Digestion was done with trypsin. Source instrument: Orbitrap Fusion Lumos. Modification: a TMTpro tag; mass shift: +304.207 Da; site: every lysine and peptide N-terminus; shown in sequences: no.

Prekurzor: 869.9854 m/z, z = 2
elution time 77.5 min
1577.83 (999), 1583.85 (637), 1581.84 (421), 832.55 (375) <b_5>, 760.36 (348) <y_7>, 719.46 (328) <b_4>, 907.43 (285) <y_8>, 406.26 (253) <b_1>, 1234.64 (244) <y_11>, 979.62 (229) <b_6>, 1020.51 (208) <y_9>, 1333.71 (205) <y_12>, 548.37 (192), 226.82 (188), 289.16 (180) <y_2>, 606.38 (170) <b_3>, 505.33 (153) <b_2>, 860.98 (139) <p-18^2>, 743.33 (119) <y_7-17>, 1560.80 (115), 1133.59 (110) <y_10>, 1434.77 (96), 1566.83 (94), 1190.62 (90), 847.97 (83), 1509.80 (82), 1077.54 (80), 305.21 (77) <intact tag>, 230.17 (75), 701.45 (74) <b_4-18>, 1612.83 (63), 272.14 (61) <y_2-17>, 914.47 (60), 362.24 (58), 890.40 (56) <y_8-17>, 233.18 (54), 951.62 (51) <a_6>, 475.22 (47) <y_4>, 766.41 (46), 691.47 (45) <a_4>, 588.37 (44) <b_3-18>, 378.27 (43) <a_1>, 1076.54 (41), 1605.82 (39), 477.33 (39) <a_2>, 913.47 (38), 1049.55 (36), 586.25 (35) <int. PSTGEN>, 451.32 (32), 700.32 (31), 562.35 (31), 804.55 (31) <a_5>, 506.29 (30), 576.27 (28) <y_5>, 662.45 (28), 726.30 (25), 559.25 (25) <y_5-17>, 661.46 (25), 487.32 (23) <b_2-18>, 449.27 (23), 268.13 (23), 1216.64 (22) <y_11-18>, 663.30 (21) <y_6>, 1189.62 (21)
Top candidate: TVTLLFPSTGENR
Certainty: 0.99
PTMs: only the fixed ones
Calculated mass: 1737.9586 Da
Share of listed intensity explained: 51%
Cleavages seen: 10 of 12
Neutral mass: 1737.956 Da
Residues the ladder does not order: G10-E11, N12-R13
Looks chimeric with: GSGPYFYLPK, 2+, precursor 869.00. Ions: 449.27 b_2 | 451.32 y_1 | 506.29 b_3 | 548.37 y_2 | 661.46 y_3 | 766.41 b_5 | 913.47 b_6 | 1076.54 b_7 | 1189.62 b_8